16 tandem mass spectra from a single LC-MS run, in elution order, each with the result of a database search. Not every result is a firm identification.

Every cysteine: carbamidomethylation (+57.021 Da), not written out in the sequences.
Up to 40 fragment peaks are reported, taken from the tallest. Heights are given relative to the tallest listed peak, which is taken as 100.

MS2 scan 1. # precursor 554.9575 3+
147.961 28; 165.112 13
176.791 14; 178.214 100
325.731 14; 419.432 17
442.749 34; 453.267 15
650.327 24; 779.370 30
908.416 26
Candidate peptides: {"REVKK[+114.0429]EEGEAFAR": "50%", "REVK[+114.0429]KEEGEAFAR": "40%"}
These differ only in where the modification sits.
Protein's organism: Homo sapiens
Ion assignments for the first candidate: b6 2+ = 442.749; y6 = 650.327; y7 = 779.370; y8 = 908.416

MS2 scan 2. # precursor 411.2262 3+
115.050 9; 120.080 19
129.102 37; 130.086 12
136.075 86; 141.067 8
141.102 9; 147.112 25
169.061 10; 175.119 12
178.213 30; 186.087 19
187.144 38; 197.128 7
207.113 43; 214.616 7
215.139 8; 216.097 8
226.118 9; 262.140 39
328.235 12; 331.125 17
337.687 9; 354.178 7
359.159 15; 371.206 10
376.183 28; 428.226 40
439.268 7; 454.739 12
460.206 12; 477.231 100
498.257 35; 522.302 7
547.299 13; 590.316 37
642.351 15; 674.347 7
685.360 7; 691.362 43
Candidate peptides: {"ANK[+114.0429]ITITNDK": "99%"}
Monoisotopic mass: 1230.6568 Da; Precursor error: -0.0 ppm; Intensity explained: 59%; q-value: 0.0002
Ion assignments: y1-H2O = 129.102; y1-NH3 = 130.086; y1 = 147.112; b2-NH3 = 169.061; b2 = 186.087; internal IT-CO = 187.144; internal IT-H2O = 197.128; b3 2+ = 214.616; internal IT = 215.139; internal TN = 216.097; y2 = 262.140; internal TND = 331.125; y3-NH3 = 359.159; y3 = 376.183; b3 = 428.226; y4-NH3 = 460.206; y4 = 477.231; y5 = 590.316; b5 = 642.351; y6 = 691.362

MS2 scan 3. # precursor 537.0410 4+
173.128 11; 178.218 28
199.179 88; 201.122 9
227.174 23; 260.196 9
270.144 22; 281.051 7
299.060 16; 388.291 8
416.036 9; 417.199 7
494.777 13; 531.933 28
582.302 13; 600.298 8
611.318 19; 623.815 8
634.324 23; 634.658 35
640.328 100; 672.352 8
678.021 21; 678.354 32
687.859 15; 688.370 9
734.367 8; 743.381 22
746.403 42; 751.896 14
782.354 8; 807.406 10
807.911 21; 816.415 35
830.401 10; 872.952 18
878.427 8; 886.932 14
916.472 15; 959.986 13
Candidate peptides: {"IISSIEQKEENKGGEDKLK": "99%"}
Monoisotopic mass: 2144.1325 Da; Precursor error: +1.1 ppm; Intensity explained: 71%; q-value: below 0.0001; Protein's organism: Homo sapiens
Ion assignments: internal IS-CO = 173.128; a2 = 199.179; internal IS = 201.122; b2 = 227.174; y2 = 260.196; y3 = 388.291; internal SSIE = 417.199; y9 2+ = 494.777; y15 3+ = 582.302; y16 3+ = 611.318; y11 2+ = 623.815; y17 3+ = 640.328; y6-NH3 = 672.352; y18 3+ = 678.021; y18 3+ isotope = 678.354; y12 2+ = 687.859; y13-NH3 2+ = 743.381; y7 = 746.403; y13 2+ = 751.896; y14-H2O 2+ = 807.406; y14-NH3 2+ = 807.911; y14 2+ = 816.415; y15 2+ = 872.952; y16 2+ = 916.472; y17 2+ = 959.986

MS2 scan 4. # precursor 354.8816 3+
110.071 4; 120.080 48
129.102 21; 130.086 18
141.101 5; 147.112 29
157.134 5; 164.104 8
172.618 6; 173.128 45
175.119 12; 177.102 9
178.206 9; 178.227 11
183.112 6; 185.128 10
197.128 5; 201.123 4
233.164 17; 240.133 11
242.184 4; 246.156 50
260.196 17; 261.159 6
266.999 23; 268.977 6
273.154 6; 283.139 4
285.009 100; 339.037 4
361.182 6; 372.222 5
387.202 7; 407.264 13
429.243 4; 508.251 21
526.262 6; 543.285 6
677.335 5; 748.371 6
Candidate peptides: {"KSGVGNIFIK": "99%"}
Monoisotopic mass: 1061.6233 Da; Precursor error: -0.3 ppm; Intensity explained: 30%; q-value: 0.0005
Ion assignments: immonium F = 120.080; y1-H2O = 129.102; y1-NH3 = 130.086; y1 = 147.112; y2-H2O = 242.184; y2 = 260.196; b3 = 273.154; b4 = 372.222; y3 = 407.264; b5 = 429.243; b6-NH3 = 526.262; b6 = 543.285

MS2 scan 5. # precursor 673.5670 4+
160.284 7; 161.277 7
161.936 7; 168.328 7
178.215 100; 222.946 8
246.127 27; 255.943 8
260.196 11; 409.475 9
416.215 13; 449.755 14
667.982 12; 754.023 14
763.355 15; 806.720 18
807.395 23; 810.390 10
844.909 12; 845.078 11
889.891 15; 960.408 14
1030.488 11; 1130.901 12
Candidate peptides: {"CLSAAEEK[+114.0429]YSQKEDKYEEEIK": "75%", "CLSAAEEKYSQK[+114.0429]EDKYEEEIK": "5%", "CLSAAEEKYSQKEDK[+114.0429]YEEEIK": "5%"}
These differ only in where the modification sits.
Ion assignments for the first candidate: a2 = 246.127; y2 = 260.196; y17 3+ = 754.023; y19 3+ = 806.720; y6 = 810.390; y13 2+ = 844.909; y15 2+ = 1030.488

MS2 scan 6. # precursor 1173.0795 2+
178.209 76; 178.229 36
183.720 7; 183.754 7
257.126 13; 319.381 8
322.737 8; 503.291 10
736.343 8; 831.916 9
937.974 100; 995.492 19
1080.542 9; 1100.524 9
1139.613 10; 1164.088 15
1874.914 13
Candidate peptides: {"GGAAVDPDSGLEHSAHVLEK[+114.0429]GGK": "75%", "GGAAVDPDSGLEHSAHVLEKGGK[+114.0429]": "10%"}
These differ only in where the modification sits.
Protein's organism: Homo sapiens
Ion assignments for the first candidate: b4 = 257.126; y4 = 503.291; y15 2+ = 831.916; y17 2+ = 937.974; y18 2+ = 995.492; y20 2+ = 1080.542; y10 = 1139.613; prec-H2O 2+ = 1164.088; y17 = 1874.914

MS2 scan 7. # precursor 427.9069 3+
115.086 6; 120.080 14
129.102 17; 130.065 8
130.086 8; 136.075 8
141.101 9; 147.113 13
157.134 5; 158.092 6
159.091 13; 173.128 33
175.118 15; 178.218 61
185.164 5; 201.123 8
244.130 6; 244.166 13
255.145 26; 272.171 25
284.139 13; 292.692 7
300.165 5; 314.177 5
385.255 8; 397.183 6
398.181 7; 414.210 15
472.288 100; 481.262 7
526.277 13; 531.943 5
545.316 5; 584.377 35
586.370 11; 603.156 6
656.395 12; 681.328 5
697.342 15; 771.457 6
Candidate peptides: {"GNK[+114.0429]PWISLPR": "99%"}
Monoisotopic mass: 1280.6990 Da; Precursor error: -0.1 ppm; Intensity explained: 42%; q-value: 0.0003
Ion assignments: y1-NH3 = 158.092; immonium W = 159.091; y1 = 175.118; y2-NH3 = 255.145; y2 = 272.171; y3 = 385.255; b3-NH3 = 397.183; b3 = 414.210; y4 = 472.288; internal K[+114.0429]PW = 526.277; b5 = 697.342; y6 = 771.457

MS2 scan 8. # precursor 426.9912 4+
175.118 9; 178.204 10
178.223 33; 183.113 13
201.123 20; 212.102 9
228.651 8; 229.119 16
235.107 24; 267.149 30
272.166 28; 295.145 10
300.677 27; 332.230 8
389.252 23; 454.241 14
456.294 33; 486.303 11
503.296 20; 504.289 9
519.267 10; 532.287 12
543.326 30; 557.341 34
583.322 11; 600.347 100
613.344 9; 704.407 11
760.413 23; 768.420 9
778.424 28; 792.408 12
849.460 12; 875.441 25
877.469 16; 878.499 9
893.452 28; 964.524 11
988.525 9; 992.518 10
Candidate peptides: {"LDFLRPYTVPNK[+114.0429]K": "85%"}
Monoisotopic mass: 1703.9359 Da; Precursor error: -0.1 ppm; Intensity explained: 33%; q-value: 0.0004; Protein's organism: Homo sapiens
Ion assignments: a2 = 201.123; b2 = 229.119; y4 2+ = 300.677; y2 = 389.252; internal PNK[+114.0429] = 454.241; y3 = 503.296; internal DFLR = 532.287; y4-NH3 = 583.322; y4 = 600.347; b8-H2O = 988.525

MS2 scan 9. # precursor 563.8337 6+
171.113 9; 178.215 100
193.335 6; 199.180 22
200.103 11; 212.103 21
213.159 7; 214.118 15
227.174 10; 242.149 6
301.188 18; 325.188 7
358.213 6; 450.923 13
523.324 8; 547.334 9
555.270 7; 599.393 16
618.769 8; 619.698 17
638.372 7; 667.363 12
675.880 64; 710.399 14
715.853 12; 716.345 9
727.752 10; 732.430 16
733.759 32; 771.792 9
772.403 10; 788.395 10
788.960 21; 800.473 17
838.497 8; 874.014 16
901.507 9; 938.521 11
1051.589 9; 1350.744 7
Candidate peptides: {"LLGGVTIAQGGVLPNIQAVLLPK[+114.0429]KTESHKPGK": "35%", "LLGGVTIAQGGVLPNIQAVLLPKK[+114.0429]TESHKPGK": "25%", "LLGGVTIAQGGVLPNIQAVLLPKKTESHK[+114.0429]PGK": "20%"}
These differ only in where the modification sits.
Protein's organism: Homo sapiens
Ion assignments for the first candidate: internal LG = 171.113; a2 = 199.180; internal AQ = 200.103; internal PN = 212.103; internal VL = 213.159; internal GGV = 214.118; b2 = 227.174; internal IQ = 242.149; y3 = 301.188; internal LPN = 325.188; y11 3+ = 450.923; b6-H2O = 523.324; y11-NH3 2+ = 667.363; y11 2+ = 675.880; y12 2+ = 732.430; y19 3+ = 733.759; y13 2+ = 788.960; y14 2+ = 838.497; y15 2+ = 874.014; y18 2+ = 1051.589; y11 = 1350.744

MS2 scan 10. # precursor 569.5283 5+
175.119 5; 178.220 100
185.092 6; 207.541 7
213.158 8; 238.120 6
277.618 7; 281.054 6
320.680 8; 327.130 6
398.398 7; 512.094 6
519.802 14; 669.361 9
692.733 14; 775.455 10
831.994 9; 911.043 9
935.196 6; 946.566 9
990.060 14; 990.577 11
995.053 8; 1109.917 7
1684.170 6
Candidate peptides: {"QAQIEVVPSASALIIKALK[+114.0429]EPPRDR": "50%", "QAQIEVVPSASALIIK[+114.0429]ALKEPPRDR": "40%"}
These differ only in where the modification sits.
Protein's organism: Homo sapiens
Ion assignments for the first candidate: y1 = 175.119; y5 2+ = 320.680; b6 = 669.361; y18 3+ = 692.733; y12 2+ = 775.455; y13 2+ = 831.994; y15 2+ = 911.043; y16 2+ = 946.566; y17 2+ = 990.060

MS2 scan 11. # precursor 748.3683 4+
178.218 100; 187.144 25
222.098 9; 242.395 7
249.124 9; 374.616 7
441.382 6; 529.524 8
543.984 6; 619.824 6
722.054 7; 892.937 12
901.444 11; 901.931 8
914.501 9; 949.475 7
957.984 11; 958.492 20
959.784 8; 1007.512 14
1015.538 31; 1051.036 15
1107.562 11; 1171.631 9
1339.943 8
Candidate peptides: {"EFNEEGALSVLQQFK[+114.0429]ESDLSHVQNK": "65%", "EFNEEGALSVLQQFKESDLSHVQNK[+114.0429]": "20%"}
These differ only in where the modification sits.
Protein's organism: Homo sapiens
Ion assignments for the first candidate: a2 = 249.124; y14-NH3 2+ = 892.937; y14 2+ = 901.444; y15-NH3 2+ = 949.475; y15 2+ = 957.984; y15 2+ isotope = 958.492; y16 2+ = 1007.512; y17 2+ = 1051.036; y18 2+ = 1107.562; y20 2+ = 1171.631

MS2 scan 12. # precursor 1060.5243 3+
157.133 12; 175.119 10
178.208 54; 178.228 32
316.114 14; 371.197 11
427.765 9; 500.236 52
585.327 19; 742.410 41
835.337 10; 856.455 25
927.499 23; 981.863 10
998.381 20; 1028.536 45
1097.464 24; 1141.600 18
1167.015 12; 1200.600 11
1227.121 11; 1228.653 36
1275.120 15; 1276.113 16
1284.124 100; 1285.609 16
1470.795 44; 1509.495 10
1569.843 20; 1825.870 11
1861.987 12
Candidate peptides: {"AIEEGIPAFTCEEYVK[+114.0429]SLTANPELIDR": "90%"}
Monoisotopic mass: 3178.5492 Da; Precursor error: +0.6 ppm; Intensity explained: 60%; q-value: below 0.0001; Protein's organism: Homo sapiens
Ion assignments: a2 = 157.133; y1 = 175.119; internal EEG = 316.114; b5 = 500.236; y6 = 742.410; y7 = 856.455; y8 = 927.499; y9 = 1028.536; y11 = 1228.653; y21-H2O 2+ = 1275.120; y21 2+ = 1284.124; y12 = 1470.795; y13 = 1569.843; y15 = 1861.987

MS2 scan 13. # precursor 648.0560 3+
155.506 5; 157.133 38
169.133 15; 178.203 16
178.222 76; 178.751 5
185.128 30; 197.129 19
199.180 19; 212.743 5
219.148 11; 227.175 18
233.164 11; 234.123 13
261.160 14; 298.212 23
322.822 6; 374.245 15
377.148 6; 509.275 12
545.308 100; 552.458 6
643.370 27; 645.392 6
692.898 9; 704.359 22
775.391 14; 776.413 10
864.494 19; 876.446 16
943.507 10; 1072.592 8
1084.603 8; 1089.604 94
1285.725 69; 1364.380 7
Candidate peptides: {"AIIIFVPVPQLK[+114.0429]SFQK": "70%", "AIIIFVPVPQLKSFQK[+114.0429]": "20%"}
These differ only in where the modification sits.
Protein's organism: Homo sapiens
Ion assignments for the first candidate: a2 = 157.133; internal VP-CO = 169.133; b2 = 185.128; internal VP = 197.129; internal II-CO = 199.180; internal II = 227.175; internal IF-CO = 233.164; internal IF = 261.160; b3 = 298.212; internal IIF = 374.245; y4 = 509.275; y8 2+ = 545.308; y10 2+ = 643.370; y11 2+ = 692.898; y6 = 864.494; y8-NH3 = 1072.592; y8 = 1089.604; y10 = 1285.725

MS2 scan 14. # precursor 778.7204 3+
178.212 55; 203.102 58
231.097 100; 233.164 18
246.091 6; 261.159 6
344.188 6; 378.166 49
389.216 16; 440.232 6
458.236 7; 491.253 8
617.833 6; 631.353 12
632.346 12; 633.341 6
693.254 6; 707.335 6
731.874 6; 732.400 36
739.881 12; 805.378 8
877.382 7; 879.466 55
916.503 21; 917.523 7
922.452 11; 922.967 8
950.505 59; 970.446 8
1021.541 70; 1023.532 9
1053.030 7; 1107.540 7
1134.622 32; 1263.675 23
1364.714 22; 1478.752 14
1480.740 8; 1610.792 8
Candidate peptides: {"TEFLSFMNTELAAFTK[+114.0429]NQK": "99%"}
Monoisotopic mass: 2333.1362 Da; Precursor error: +1.4 ppm; Intensity explained: 78%; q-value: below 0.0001; Protein's organism: Homo sapiens
Ion assignments: a2 = 203.102; b2 = 231.097; internal FL-CO = 233.164; internal MN = 246.091; internal FL = 261.159; b3 = 378.166; y3 = 389.216; y6 2+ = 440.232; internal TK[+114.0429]N = 458.236; b4 = 491.253; y4 = 631.353; y10 2+ = 632.346; b6-H2O = 707.335; y5 = 732.400; y12 2+ = 739.881; y6 = 879.466; y15 2+ = 922.452; y7 = 950.505; b8 = 970.446; y8 = 1021.541; y9 = 1134.622; y10 = 1263.675; y11 = 1364.714; y12 = 1478.752

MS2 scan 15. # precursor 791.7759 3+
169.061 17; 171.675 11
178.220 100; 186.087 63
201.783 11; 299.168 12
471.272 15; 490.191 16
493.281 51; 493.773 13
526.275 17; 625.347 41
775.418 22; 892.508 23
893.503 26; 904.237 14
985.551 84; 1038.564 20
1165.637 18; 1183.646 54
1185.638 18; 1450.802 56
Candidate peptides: {"ANIPWK[+114.0429]VPGLPTPIENMILR": "90%"}
Monoisotopic mass: 2372.3039 Da; Precursor error: +0.8 ppm; Intensity explained: 62%; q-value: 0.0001; Protein's organism: Homo sapiens
Ion assignments: b2-NH3 = 169.061; b2 = 186.087; b3 = 299.168; y8 2+ = 493.281; internal PWK[+114.0429] = 526.275; internal PWK[+114.0429]V = 625.347; y6 = 775.418; y8 = 985.551; y10-H2O = 1165.637; y10 = 1183.646; y13 = 1450.802

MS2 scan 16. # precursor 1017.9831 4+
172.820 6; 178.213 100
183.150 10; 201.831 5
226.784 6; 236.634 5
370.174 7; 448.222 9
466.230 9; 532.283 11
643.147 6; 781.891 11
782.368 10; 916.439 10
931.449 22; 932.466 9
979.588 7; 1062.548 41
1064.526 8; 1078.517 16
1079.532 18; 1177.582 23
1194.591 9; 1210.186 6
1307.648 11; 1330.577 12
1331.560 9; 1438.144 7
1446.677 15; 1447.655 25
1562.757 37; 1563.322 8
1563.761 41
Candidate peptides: {"IGYNPDTVAFVPISGWNGDNM[+15.9949]LEPSANMPWFK[+114.0429]GWK": "55%"}
Ion assignments: internal PSAN = 370.174; b4 = 448.222; y12 2+ = 781.891; b9 = 931.449; y7 = 1062.548; b10 = 1078.517; b11 = 1177.582; y9 = 1307.648; y24-NH3 2+ = 1438.144; y24 2+ = 1446.677; y12 = 1562.757; y12 isotope = 1563.761

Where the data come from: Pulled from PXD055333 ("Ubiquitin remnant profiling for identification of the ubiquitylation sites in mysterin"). Source organism: Homo sapiens. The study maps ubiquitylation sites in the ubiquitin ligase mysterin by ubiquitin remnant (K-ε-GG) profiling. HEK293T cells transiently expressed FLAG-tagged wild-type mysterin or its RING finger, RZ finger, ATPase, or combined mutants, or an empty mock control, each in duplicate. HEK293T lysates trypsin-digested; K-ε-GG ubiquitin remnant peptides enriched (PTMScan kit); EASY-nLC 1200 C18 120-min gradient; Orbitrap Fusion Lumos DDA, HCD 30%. Sample details: strain: HEK293T; material: cells; genotype: mysterin RING finger and ATPase mutant (H4014N/K2426A/K2775A) overexpression; extract: K-ε-GG ubiquitin remnant peptide enrichment. The protease used was trypsin. The mass spectrometer used was Orbitrap Fusion Lumos, with HCD as the fragmentation method.